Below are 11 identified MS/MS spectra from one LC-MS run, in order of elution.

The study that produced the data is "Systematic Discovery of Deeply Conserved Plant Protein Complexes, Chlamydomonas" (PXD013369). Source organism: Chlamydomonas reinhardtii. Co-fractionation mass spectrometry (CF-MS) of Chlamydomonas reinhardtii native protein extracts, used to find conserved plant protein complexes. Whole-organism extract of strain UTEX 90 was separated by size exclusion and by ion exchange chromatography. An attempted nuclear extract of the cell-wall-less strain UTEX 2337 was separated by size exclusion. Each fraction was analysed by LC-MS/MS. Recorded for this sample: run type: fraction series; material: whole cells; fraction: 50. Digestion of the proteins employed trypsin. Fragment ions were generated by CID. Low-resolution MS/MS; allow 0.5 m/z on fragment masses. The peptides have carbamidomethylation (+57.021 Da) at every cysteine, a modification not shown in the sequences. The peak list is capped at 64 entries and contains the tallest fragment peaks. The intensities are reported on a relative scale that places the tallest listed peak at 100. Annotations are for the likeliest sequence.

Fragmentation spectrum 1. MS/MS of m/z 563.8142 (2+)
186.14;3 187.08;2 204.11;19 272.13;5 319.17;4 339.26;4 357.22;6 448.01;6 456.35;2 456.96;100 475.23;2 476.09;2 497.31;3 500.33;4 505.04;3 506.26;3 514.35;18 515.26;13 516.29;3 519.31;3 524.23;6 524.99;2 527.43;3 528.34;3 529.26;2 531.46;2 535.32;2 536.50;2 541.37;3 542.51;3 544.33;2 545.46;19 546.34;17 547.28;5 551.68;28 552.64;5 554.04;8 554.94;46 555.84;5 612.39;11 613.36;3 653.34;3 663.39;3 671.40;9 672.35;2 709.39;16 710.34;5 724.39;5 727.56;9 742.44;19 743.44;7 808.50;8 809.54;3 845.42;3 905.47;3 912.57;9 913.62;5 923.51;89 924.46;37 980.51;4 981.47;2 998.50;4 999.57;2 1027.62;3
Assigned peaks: 204.11: y2, 319.17: y3, 515.26: y5, 671.40: y6, 742.44: y7, 912.57: y9, 456.96: y9++, 1027.62: y10, 514.35: y10++, 272.13: b3, 456.35: b5, 612.39: b6, 709.39: b7, 808.50: b8, 923.51: b9, 980.51: b10, 186.14: y2-H2O, 497.31: y5-H2O, 653.34: y6-H2O, 724.39: y7-H2O, 905.47: b9-H2O, 357.22: a4, 554.94: parent-H2O++, 516.29: y5 isotope, 613.36: b6 isotope, 672.35: y6 isotope, 710.34: b7 isotope, 743.44: y7 isotope, 809.54: b8 isotope, 913.62: y9 isotope, 924.46: b9 isotope, 981.47: b10 isotope
Interpretation: VDGLARPVDGK [99%]

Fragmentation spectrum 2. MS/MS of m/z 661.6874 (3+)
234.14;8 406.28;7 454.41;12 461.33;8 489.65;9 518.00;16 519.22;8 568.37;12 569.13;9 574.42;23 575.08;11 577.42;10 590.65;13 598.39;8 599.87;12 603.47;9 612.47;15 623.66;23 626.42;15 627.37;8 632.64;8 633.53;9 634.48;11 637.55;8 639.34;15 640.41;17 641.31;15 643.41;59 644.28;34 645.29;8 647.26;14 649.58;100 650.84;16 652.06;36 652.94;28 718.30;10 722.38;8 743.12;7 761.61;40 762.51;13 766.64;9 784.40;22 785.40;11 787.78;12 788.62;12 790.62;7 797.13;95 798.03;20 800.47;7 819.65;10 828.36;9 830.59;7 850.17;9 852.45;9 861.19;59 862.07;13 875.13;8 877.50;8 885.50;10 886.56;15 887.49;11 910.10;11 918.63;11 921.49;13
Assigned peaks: 406.28: y4, 647.26: y6, 784.40: y7, 921.49: y8, 518.00: y9++, 632.64: y11++, 761.61: y14++, 797.13: y15++, 861.19: y16++, 718.30: b7, 599.87: b11++, 875.13: b16++, 918.63: b17++, 830.59: b15-H2O++, 461.33: b4 or y8++, 785.40: y7 isotope
Interpretation: NFKASAVTELHHQLTASK at M+1 [99%]

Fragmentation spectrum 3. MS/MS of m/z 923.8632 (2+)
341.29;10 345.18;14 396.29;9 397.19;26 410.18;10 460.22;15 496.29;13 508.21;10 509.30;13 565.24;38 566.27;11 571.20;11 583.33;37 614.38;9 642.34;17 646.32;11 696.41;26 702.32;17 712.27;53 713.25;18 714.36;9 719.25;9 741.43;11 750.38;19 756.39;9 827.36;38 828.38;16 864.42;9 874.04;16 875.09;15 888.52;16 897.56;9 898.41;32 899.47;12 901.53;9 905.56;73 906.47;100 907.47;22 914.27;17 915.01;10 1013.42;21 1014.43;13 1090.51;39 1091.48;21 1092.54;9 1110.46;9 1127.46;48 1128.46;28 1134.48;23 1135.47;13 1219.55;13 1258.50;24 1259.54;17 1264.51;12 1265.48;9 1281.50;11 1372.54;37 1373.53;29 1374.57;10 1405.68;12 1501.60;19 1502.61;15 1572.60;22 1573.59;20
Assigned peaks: 508.21: y4, 565.24: y5, 712.27: y6, 827.36: y7, 898.41: y8, 1013.42: y9, 1127.46: y10, 1258.50: y11, 1372.54: y12, 1501.60: y13, 1572.60: y14, 345.18: b3, 719.25: b6, 1134.48: b10, 1281.50: b11, 1110.46: y10-NH3, 571.20: b5-NH3, 702.32: b6-NH3, 1264.51: b11-NH3, 914.27: parent-H2O++, 566.27: y5 isotope, 713.25: y6 isotope, 828.38: y7 isotope, 899.47: y8 isotope, 1014.43: y9 isotope, 1128.46: y10 isotope, 1135.47: b10 isotope, 1259.54: y11 isotope, 1265.48: b11-NH3 isotope, 1373.53: y12 isotope, 1502.61: y13 isotope, 1573.59: y14 isotope
Interpretation: CLAENMNDADFGSNCK at M+1 [99%]

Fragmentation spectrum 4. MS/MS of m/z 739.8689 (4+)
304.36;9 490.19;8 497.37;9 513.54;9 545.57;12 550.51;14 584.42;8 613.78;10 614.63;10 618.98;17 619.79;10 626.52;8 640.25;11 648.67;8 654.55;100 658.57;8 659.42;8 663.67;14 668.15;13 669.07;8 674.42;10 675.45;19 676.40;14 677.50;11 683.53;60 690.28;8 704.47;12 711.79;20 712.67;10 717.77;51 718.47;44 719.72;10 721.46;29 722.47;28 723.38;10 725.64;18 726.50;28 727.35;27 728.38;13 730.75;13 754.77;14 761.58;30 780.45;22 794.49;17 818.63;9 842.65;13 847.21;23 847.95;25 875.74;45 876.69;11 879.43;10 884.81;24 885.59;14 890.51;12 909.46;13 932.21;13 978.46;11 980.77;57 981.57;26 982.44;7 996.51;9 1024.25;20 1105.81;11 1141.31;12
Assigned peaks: 304.36: y2, 754.77: y13++, 818.63: y14++, 847.21: y15++, 875.74: y16++, 932.21: y17++, 980.77: y18++, 1024.25: y19++, 1105.81: y20++, 1141.31: y21++, 909.46: b8, 996.51: b9, 978.46: b9-H2O, 675.45: b6 or y11++
Interpretation: MGVQCVAYSPLGGQSAVKPNELLHDER at M+1 [90%] or MGVQCVAYSPLGGQSAVKPN[Deamidated]ELLHDER [5%]
Either deamidation, or the instrument picked a heavier isotope.

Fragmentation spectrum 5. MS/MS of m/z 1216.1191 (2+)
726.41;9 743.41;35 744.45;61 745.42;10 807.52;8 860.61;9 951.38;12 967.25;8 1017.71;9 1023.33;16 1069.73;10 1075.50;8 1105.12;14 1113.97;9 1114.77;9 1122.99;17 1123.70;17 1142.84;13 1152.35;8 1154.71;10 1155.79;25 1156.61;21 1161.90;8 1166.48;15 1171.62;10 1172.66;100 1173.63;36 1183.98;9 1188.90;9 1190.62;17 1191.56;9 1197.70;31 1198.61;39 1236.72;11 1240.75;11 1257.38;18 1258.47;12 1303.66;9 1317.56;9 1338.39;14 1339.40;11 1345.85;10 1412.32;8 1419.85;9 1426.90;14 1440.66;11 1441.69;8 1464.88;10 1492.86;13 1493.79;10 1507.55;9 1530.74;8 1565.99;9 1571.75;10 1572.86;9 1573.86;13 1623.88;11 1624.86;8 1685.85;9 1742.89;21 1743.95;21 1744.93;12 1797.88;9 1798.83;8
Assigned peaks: 1240.75: y11, 1492.86: y13, 1623.88: y14, 967.25: y17++, 1017.71: y18++, 1123.70: y20++, 807.52: b8, 1075.50: b10, 1190.62: b11, 1303.66: b12, 1440.66: b13, 1571.75: b14, 1797.88: b16, 1172.66: b11-H2O, 1173.63: b11-H2O isotope, 1191.56: b11 isotope, 1441.69: b13 isotope, 1493.79: y13 isotope, 1572.86: b14 isotope, 1624.86: y14 isotope, 1798.83: b16 isotope
Interpretation: AILVTGHDMHDLHMLLEQTAGK at M+1 [99%]

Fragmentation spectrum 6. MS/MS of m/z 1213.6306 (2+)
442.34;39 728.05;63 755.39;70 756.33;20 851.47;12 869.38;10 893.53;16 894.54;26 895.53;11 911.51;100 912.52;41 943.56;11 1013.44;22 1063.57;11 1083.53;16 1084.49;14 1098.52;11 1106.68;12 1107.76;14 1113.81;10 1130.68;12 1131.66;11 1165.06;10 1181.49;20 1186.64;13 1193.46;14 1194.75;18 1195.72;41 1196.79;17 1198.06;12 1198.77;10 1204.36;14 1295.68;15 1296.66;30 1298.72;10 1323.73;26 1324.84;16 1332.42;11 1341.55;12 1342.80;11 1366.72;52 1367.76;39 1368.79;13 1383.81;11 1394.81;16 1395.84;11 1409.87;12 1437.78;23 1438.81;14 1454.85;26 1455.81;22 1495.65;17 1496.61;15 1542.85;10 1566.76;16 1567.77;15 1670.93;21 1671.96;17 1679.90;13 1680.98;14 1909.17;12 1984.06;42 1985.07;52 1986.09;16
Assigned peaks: 442.34: y4, 755.39: y7, 911.51: y8, 1383.81: y12, 1454.85: y13, 728.05: y13++, 1670.93: b16, 1984.06: b19, 893.53: y8-H2O, 894.54: y8-NH3, 1106.68: y10-NH3, 1366.72: y12-NH3, 1437.78: y13-NH3, 1679.90: y15-NH3, 943.56: a10, 1204.36: parent-H2O++, 756.33: y7 isotope, 895.53: y8-NH3 isotope, 912.52: y8 isotope, 1367.76: y12-NH3 isotope, 1438.81: y13-NH3 isotope, 1455.81: y13 isotope, 1671.96: b16 isotope, 1680.98: y15-NH3 isotope, 1985.07: b19 isotope
Interpretation: VMAVVSAALEAPYPDRPSEGPLR at M+1 [90%]

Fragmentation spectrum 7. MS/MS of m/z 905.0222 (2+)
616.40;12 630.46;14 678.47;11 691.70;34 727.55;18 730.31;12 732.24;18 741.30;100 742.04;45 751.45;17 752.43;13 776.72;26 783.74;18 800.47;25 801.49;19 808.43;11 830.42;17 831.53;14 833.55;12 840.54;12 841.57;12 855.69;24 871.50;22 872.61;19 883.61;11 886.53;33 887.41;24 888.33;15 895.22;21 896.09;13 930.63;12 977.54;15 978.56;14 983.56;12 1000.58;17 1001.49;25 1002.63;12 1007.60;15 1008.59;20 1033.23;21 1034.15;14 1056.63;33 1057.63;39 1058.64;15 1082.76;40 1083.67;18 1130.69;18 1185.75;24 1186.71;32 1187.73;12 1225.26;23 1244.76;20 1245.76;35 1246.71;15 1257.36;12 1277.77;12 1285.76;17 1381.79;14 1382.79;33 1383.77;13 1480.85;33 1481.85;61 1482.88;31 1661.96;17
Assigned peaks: 630.46: y6, 800.47: y8, 871.50: y9, 1000.58: y10, 1057.63: y11, 1186.71: y12, 1285.76: y13, 1481.85: y15, 741.30: y15++, 833.55: y17++, 751.45: b8, 808.43: b9, 1008.59: b11, 1277.77: b14, 1661.96: b18, 983.56: y10-NH3, 1058.64: y11 isotope, 1187.73: y12 isotope, 1482.88: y15 isotope
Interpretation: AALAPVVEGQ[Deamidated]AGLVIDGVK at M+1 [90%]

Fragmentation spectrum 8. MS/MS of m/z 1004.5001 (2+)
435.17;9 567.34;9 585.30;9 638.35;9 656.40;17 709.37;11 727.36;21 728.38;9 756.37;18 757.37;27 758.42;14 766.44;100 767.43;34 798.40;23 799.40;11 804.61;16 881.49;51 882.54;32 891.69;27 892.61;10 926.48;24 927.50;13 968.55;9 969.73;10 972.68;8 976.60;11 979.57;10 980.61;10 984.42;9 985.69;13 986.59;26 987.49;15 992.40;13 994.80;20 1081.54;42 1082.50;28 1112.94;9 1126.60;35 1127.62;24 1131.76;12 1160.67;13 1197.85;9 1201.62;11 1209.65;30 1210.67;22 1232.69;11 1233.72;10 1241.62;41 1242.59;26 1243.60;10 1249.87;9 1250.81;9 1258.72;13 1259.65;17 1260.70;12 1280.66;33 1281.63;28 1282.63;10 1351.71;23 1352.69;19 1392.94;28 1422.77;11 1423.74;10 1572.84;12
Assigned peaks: 435.17: y3, 766.44: y6, 881.49: y7, 1081.54: y9, 1209.65: y10, 1280.66: y11, 1351.71: y12, 1422.77: y13, 968.55: y20++, 585.30: b8, 656.40: b9, 727.36: b10, 798.40: b11, 926.48: b12, 1126.60: b14, 1241.62: b15, 1572.84: b18, 567.34: b8-H2O, 638.35: b9-H2O, 709.37: b10-H2O, 979.57: b13-H2O, 980.61: b13-NH3, 728.38: b10 isotope, 767.43: y6 isotope, 799.40: b11 isotope, 882.54: y7 isotope, 927.50: b12 isotope, 1082.50: y9 isotope, 1127.62: b14 isotope, 1210.67: y10 isotope, 1242.59: b15 isotope, 1281.63: y11 isotope, 1352.69: y12 isotope, 1423.74: y13 isotope
Interpretation: AAAASAAAAAAQAEDPSFFLR at M+1 [90%]

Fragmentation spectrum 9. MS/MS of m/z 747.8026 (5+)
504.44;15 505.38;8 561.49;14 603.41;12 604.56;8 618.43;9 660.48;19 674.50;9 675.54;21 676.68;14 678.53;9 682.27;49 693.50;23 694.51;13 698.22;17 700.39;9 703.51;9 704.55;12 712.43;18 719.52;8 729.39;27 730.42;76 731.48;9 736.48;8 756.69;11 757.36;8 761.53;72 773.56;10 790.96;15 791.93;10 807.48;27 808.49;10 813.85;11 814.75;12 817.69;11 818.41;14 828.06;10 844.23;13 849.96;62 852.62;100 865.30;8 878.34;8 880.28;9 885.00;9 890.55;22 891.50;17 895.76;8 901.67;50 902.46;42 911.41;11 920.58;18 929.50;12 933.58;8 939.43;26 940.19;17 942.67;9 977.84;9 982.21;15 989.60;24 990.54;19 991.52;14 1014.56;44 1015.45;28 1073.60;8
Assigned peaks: 561.49: y5, 674.50: y6, 773.56: y7, 920.58: y8, 901.67: y24+++, 693.50: b7, 828.06: b16++, 1014.56: y27+++ or b10-NH3, 694.51: b7 isotope
Interpretation: QAEPGPLPQLGVPELKYYSHEVHTAAFVLPVFAK at M+2 [90%]

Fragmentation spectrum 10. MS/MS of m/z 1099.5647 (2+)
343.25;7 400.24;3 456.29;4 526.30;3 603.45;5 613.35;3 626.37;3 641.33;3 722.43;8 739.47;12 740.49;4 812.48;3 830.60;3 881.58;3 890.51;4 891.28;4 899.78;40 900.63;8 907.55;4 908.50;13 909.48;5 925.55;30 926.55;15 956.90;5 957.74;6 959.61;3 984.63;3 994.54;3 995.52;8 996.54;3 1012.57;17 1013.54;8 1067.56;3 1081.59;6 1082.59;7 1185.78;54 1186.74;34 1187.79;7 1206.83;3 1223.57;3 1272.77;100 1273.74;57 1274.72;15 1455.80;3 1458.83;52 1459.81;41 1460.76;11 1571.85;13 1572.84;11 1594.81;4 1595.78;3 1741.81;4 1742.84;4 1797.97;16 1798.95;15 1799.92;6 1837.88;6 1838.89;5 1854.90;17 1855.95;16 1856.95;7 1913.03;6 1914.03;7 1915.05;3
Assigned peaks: 343.25: y3, 456.29: y4, 603.45: y5, 830.60: y7, 959.61: y8, 1185.78: y10, 1272.77: y11, 1458.83: y12, 1571.85: y13, 1797.97: y15, 899.78: y15++, 1913.03: y16, 400.24: b4, 626.37: b6, 739.47: b7, 925.55: b8, 1012.57: b9, 1594.81: b14, 1741.81: b15, 1854.90: b16, 812.48: y7-H2O, 890.51: y15-H2O++, 722.43: b7-NH3, 907.55: b8-H2O, 908.50: b8-NH3, 994.54: b9-H2O, 995.52: b9-NH3, 1837.88: b16-NH3, 984.63: a9, 1081.59: a10, 740.49: b7 isotope, 909.48: b8-NH3 isotope, 926.55: b8 isotope, 996.54: b9-NH3 isotope, 1013.54: b9 isotope, 1186.74: y10 isotope, 1273.74: y11 isotope, 1459.81: y12 isotope, 1572.84: y13 isotope, 1595.78: b14 isotope, 1742.84: b15 isotope, 1798.95: y15 isotope, 1838.89: b16-NH3 isotope, 1855.95: b16 isotope, 1914.03: y16 isotope
Interpretation: NGIDPELWSPEENIFLPVK at M+1 [99%]

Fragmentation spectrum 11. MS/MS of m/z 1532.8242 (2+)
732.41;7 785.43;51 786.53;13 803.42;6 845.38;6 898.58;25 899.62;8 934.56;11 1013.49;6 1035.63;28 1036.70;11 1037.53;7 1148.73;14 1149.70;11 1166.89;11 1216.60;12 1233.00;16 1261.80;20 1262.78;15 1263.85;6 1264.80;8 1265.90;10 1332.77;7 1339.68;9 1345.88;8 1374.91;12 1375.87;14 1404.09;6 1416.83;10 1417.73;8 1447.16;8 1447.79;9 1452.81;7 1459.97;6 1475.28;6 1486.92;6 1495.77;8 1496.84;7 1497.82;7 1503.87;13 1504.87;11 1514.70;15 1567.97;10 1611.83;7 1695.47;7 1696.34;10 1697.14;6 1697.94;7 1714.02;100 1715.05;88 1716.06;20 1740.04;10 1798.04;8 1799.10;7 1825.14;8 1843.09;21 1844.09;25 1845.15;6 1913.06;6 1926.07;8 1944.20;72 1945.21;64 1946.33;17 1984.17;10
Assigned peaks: 785.43: y7, 898.58: y8, 1035.63: y9, 1148.73: y10, 1261.80: y11, 1374.91: y12, 1714.02: y15, 1843.09: y16, 1944.20: y17, 1166.89: y21++, 1265.90: y23++, 1404.09: y25++, 732.41: b7, 934.56: b9, 1447.79: b14, 1486.92: y13-NH3, 1825.14: y16-H2O, 1926.07: y17-H2O, 845.38: b8-H2O, 1332.77: b13-H2O, 1503.87: y13 or y27++, 786.53: y7 isotope, 899.62: y8 isotope, 1036.70: y9 isotope, 1149.70: y10 isotope, 1262.78: y11 isotope, 1715.05: y15 isotope, 1844.09: y16 isotope, 1945.21: y17 isotope
Interpretation: GISEFVVMAADTEPIEILLHLPLLAEDK at M+1 [99%]